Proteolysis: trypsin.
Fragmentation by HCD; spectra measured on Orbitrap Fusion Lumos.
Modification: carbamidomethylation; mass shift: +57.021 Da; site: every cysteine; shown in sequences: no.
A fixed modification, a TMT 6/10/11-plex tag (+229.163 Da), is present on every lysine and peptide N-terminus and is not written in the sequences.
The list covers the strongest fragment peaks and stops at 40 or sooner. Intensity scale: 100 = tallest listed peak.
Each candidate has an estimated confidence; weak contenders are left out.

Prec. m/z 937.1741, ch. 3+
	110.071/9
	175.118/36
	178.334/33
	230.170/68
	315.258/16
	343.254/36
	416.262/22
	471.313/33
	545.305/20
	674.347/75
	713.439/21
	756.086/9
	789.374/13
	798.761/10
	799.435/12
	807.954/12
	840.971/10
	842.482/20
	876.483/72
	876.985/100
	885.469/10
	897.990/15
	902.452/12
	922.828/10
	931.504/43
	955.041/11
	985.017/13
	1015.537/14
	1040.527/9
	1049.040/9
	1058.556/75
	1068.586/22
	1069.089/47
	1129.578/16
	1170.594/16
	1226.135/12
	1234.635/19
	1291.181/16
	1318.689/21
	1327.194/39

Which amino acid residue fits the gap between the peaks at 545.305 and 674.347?
Spacing 129.042 -> glutamate (E), residue mass 129.043.

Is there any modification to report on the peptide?
The answer is no.

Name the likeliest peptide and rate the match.
1. LQLEETDHQKNLLDEELQR	near certain

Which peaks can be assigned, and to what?
175.118 -> y1, 416.262 -> y3, 545.305 -> y4, 674.347 -> y5, 789.374 -> y6, 902.452 -> y7, 1015.537 -> y8, 1129.578 -> y9, 807.954 -> y11++, 876.483 -> y12++, 1049.040 -> y15++, 343.254 -> b1, 471.313 -> b2, 713.439 -> b4, 842.482 -> b5, 1058.556 -> b7, 840.971 -> b10++, 897.990 -> b11++, 1068.586 -> b14++, 799.435 -> y11-NH3++, 315.258 -> a1, 931.504 -> precursor-NH3+++, 110.071 -> immonium H, 230.170 -> intact tag, 876.985 -> y12++ 13C, 1069.089 -> b14++ 13C